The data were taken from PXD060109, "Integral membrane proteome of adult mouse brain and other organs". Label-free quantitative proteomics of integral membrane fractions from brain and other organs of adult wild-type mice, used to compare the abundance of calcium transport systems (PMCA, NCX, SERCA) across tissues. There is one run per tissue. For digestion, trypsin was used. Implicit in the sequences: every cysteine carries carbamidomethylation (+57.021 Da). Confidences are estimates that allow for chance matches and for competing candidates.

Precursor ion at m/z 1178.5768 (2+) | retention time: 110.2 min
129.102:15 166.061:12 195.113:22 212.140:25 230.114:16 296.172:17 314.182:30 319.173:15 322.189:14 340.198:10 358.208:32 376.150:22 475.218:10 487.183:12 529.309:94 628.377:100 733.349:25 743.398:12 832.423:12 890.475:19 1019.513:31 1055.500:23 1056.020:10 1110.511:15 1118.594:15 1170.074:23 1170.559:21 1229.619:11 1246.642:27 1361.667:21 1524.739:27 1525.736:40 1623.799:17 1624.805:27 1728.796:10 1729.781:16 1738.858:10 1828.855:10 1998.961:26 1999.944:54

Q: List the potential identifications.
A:
1) KTQPYDVYDQVEFDVPIGSR: 99%

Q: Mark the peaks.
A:
- 319.17: y3
- 529.31: y5
- 628.38: y6
- 743.40: y7
- 890.48: y8
- 1019.51: y9
- 1118.59: y10
- 1246.64: y11
- 1361.67: y12
- 1524.74: y13
- 1623.80: y14
- 1998.96: y17
- 358.21: b3
- 733.35: b6
- 832.42: b7
- 1110.51: b9
- 1728.80: b14
- 1229.62: y11-NH3
- 1055.50: y18-NH3++
- 212.14: b2-H2O
- 340.20: b3-H2O
- 1170.07: p-NH3++
- 230.11: int(TQ)
- 376.15: int(PYD)
- 475.22: int(PYDV)
- 1525.74: y13 iso1
- 1624.81: y14 iso1